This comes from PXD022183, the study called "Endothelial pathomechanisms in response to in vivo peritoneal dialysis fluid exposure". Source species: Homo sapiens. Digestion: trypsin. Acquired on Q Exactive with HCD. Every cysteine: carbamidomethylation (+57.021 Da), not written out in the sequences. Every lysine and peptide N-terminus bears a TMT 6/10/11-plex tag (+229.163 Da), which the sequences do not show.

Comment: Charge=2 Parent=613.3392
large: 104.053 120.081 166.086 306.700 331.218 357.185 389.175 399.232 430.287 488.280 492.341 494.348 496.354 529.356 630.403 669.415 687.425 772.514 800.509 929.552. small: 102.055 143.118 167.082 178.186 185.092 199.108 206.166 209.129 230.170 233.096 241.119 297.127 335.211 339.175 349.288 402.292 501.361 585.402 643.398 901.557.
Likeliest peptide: TVVTGIEMF (confidence 99%)
Modified residues: only the fixed ones
Molecular formula: C53[13C]4H93N10[15N]O16S
Calculated monoisotopic mass: 1224.6627 Da
Precursor error: +0.9 ppm
Cleavages seen: 8 of 8
Protein match: Elongation factor Tu, mitochondrial (TUFM, P49411)
Precursor neutral mass: 1224.664 Da
Order taken from the database: none
Ions assigned: b5 (687.425), b2 (430.287), b6 (800.509), b7 (929.552), b3 (529.356), b4 (630.403), imm(M) (104.053), y1 (166.086), a6 (772.514), imm(F) (120.081), b5-H2O (669.415), b1 (331.218), y2 (297.127), imm(E) (102.055), a7 (901.557), a2 (402.292), cleaved tag (230.170), a3 (501.361)